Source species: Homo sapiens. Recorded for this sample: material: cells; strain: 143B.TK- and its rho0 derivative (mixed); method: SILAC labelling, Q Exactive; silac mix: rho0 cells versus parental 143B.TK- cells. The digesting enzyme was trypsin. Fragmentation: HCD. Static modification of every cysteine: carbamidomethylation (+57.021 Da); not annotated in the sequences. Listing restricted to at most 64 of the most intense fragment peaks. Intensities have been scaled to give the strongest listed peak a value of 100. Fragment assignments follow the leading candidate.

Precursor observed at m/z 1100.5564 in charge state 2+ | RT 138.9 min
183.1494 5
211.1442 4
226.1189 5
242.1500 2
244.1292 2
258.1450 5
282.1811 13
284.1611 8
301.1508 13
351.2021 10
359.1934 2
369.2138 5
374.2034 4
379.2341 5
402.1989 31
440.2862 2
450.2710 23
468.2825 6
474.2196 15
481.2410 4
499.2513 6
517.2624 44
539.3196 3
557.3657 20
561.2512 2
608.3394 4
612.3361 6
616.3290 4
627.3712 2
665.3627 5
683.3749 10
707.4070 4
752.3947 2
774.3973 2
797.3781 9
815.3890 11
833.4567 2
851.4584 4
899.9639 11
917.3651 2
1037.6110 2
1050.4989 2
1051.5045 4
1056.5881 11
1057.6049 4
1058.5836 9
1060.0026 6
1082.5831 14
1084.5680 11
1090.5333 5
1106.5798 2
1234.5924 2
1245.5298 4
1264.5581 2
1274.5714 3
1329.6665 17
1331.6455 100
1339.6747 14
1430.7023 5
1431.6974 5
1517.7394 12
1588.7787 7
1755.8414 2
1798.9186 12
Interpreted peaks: 517.2624 is y5, 616.3290 is y6, 774.3973 is y8, 1090.5333 is y11, 1234.5924 is y13, 1331.6455 is y14, 1430.7023 is y15, 1517.7394 is y16, 1588.7787 is y17, 1798.9186 is y19, 899.9639 is y19++, 244.1292 is b2, 301.1508 is b3, 402.1989 is b4, 499.2513 is b5, 612.3361 is b6, 683.3749 is b7, 258.1450 is y2-H2O, 226.1189 is b2-H2O, 481.2410 is b5-H2O, 665.3627 is b7-H2O, 752.3947 is b8-H2O, 851.4584 is b9-H2O, 374.2034 is a4, 183.1494 is int PI-CO, 211.1442 is int PI, 282.1811 is int PIA, 284.1611 is int SVP, 359.1934 is int TGTV, 369.2138 is int GTPI, 468.2825 is int PIASV, 1431.6974 is y15 isotope
Leading candidate: [+43.0058]-TVGTPIASVPGSTNTGTVPGSEK
Est. probability: 0.99
Mods: carbamylation on the N-terminus; Chemical formula: C92H154N26O36; Calculated mass: 2199.1019 Da; Error: -1.7 ppm; Backbone bonds with an ion: 13 of 22; Protein match: 26S proteasome non-ATPase regulatory subunit 1 (PSMD1, Q99460); Residues: 270-292; Taxon: Homo sapiens; Observed mass: 2199.098 Da; Residues the ladder does not order: T1-V2, G11-S12, T13-T15, G16-T17, P19-K23